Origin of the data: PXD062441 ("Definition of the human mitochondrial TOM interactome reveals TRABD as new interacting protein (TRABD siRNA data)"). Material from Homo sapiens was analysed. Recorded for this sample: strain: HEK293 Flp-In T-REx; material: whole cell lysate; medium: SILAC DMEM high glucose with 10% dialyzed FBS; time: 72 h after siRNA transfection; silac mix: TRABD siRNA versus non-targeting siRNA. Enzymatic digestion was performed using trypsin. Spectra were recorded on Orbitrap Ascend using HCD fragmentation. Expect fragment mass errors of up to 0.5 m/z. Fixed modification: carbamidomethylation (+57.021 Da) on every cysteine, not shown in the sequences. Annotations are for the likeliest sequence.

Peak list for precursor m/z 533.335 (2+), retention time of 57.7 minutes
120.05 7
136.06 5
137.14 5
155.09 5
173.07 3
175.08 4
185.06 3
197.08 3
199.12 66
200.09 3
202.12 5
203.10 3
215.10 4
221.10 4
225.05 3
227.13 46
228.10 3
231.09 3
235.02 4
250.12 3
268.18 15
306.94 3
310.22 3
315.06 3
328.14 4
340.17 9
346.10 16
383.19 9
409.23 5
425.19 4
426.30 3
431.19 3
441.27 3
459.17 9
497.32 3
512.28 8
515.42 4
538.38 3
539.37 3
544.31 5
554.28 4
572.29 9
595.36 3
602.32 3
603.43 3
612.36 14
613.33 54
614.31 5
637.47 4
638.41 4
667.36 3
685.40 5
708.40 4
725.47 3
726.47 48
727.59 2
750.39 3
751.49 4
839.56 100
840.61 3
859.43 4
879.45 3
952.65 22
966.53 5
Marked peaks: 155.09 y1 +K(+8.01); 268.18 y2 +L; 383.19 y3 +D; 512.28 y4 +E; 613.33 y5 +T; 726.47 y6 +I; 839.56 y7 +L; 952.65 y8 +L; 227.13 b2 +IL; 340.17 b3 +L; 554.28 b5 +IT; 595.36 y5-H2O; 708.40 y6-H2O; 199.12 a2; 614.31 y5 M+1; 727.59 y6 M+1; 840.61 y7 M+1
Shortlist:
1) ILLITEDLK(+8.01) - 99%
Modified residues: a heavy SILAC label on K9; Elemental formula: C43[13C]6H88N8[15N]2O15; Theoretical neutral mass: 1064.6573 Da; Intensity explained: 67%; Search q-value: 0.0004; Source protein: Peptidyl-prolyl cis-trans isomerase D (PPID, Q08752); Location: 219-227; Organism: Homo sapiens; Order not fixed by the main ion series: none